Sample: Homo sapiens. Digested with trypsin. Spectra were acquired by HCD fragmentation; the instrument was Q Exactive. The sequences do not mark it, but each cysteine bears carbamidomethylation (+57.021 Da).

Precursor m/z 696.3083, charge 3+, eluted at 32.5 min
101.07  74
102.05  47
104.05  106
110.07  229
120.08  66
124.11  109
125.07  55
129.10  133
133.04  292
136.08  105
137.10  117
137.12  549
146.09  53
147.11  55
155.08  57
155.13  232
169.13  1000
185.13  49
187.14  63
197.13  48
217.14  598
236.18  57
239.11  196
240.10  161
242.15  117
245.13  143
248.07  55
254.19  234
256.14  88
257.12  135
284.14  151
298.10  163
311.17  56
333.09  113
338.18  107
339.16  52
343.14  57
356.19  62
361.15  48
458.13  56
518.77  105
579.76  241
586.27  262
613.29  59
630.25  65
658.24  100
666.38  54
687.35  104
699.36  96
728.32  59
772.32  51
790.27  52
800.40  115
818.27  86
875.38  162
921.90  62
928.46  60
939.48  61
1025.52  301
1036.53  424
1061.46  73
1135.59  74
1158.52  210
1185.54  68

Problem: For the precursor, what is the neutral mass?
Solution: 2085.903 Da, calculated as (m/z − 1.00728) × 3.

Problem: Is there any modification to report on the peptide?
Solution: Yes. Modification list: a heavy SILAC label on K18.

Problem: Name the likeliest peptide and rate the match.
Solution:
1. LMCSLCHCPGATIGCDVK[Label:13C(6)15N(2)]: 99%

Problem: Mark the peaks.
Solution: immonium M = 104.05 | immonium H = 110.07 | immonium C(cam) = 133.04 | y1-H2O = 137.12 | y1 = 155.13 | a2 = 217.14 | y2-H2O = 236.18 | b2 = 245.13 | y2 = 254.19 | internal-GCD = 333.09 | internal-CSL-H2O = 343.14 | internal-CSL = 361.15 | internal-CHC = 458.13 | y5 = 586.27 | y6 = 699.36 | y7 = 800.40 | y16++ = 921.90 | y9 = 928.46 | y10 = 1025.52 | y11 = 1185.54

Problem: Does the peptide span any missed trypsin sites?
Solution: No.

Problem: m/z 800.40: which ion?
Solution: m/z 800.40 is due to y7, that is, the last 7 residues (TIGCDVK), charge 1+.

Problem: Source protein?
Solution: PHD finger protein 6 (PHF6, Q8IWS0), residues 80 to 97.